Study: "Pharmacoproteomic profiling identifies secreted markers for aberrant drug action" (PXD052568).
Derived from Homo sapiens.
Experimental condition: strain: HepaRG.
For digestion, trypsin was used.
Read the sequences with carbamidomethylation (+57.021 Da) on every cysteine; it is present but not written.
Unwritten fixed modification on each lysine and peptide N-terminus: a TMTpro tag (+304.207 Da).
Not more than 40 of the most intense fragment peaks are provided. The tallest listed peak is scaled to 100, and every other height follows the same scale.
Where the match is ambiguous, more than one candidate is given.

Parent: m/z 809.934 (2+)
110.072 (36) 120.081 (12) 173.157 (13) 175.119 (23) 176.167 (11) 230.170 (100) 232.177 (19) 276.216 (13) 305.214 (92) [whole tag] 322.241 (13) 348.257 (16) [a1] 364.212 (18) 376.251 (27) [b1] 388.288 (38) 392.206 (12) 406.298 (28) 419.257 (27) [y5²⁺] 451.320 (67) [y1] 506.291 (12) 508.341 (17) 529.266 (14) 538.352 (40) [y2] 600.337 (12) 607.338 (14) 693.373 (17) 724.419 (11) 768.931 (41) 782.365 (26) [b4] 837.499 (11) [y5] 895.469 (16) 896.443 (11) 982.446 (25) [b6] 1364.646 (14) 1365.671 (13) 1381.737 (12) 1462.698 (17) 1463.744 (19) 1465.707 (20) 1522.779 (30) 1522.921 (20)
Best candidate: AM[+31.9898]QDAEVSK
Probability: 90%
Mods: dioxidation on M2 | Calculated mass: 1617.8529 Da | Matched intensity: 34% | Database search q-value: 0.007 | Source protein: Stress-70 protein, mitochondrial (HSPA9, P38646) | Position in protein: 369-377 | Species: Homo sapiens | Observed mass: 1617.853 Da